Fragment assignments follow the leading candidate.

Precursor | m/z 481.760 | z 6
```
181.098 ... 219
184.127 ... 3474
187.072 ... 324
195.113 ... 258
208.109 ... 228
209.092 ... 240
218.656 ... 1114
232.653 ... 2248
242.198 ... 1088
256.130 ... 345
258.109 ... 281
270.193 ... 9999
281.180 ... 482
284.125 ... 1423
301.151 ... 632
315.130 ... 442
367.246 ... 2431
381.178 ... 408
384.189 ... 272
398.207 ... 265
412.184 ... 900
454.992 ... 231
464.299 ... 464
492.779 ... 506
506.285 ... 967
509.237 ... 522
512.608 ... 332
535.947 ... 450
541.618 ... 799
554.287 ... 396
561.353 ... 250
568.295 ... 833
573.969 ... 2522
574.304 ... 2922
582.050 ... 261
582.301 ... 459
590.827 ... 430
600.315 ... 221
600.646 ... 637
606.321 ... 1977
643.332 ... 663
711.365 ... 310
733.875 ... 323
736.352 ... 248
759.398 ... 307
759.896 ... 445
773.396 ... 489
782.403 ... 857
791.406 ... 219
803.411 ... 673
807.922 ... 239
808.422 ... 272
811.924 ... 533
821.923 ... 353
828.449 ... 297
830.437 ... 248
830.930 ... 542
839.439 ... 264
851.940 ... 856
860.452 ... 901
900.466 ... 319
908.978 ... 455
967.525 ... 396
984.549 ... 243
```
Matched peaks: b3++ (184.127), internal GE (187.072), internal PP (195.113), b4++ (232.653), a2 (242.198), internal EQ (258.109), b2 (270.193), b5++ (281.180), internal PGE (284.125), internal GEQ (315.130), b3 (367.246), internal PPGE (381.178), internal PGEQ (412.184), b4 (464.299), y9++ (492.779), y4 (506.285), internal PPGEQ (509.237), y15+++ (512.608), y16+++ (541.618), b5 (561.353), y17+++ (573.969), y17+++ iso1 (574.304), y11-NH3++ (590.827), y18+++ (606.321), y15-H2O++ (759.398), y15-NH3++ (759.896), y16-NH3++ (803.411), y16++ (811.924), y17-NH3++ (851.940), y17++ (860.452), y18-NH3++ (900.466), y18++ (908.978), y9-NH3 (967.525), y9 (984.549)
Candidate peptides:
  RLPPPPPGEQPPSGSGHGRPPGARPPHR (prob. 90%)
Mods: none
Formula: C126H197N45O34
Share of listed intensity explained: 77%
Backbone bonds with an ion: 10 of 27
Source protein: Frizzled-8 (FZD8, Q9H461)
Protein positions: 166-193
Protein's organism: Homo sapiens
Order not shown by the fragments: R1-L2, P6-Q10, G14-R19, P20-R24, P25-R28

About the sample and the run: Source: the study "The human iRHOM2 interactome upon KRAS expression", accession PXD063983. Source organism: Homo sapiens. The proteins underwent trypsin digestion. Measured on Q Exactive (HCD).